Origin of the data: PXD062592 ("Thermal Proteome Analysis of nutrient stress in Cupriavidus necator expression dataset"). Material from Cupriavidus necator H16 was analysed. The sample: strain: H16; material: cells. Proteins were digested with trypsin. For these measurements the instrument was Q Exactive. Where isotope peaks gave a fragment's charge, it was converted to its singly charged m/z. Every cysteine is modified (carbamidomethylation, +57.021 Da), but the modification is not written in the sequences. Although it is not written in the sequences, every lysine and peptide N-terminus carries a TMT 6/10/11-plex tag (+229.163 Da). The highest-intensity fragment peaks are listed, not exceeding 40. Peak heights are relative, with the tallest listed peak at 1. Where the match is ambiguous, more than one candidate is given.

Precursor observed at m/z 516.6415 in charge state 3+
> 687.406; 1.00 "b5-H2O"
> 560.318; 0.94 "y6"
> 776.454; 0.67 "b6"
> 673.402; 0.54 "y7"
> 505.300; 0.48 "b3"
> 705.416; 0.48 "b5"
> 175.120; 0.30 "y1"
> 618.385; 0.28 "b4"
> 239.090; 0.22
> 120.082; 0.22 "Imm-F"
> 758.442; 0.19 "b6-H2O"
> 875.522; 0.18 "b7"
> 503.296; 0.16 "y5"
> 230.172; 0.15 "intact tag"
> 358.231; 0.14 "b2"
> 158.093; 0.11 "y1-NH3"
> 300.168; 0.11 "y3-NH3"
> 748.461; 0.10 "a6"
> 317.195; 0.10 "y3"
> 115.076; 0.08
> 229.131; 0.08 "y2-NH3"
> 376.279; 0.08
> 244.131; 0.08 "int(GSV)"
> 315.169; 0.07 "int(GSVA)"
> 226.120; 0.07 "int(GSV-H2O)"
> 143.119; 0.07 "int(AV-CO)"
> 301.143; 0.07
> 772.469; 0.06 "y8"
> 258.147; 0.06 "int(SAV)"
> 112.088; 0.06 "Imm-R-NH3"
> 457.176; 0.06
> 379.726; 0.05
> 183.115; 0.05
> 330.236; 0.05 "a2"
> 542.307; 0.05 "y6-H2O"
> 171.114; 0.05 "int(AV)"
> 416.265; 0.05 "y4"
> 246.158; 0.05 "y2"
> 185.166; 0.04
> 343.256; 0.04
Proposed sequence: GAFLSAVLGSVAAR [almost certain]
Modified residues: only the fixed ones
Monoisotopic mass: 1546.9034 Da
Error: -0.5 ppm
Matched intensity: 91%
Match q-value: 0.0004
Source protein: Universal stress protein (H16_B0438, Q0K438)
Residues: 114-127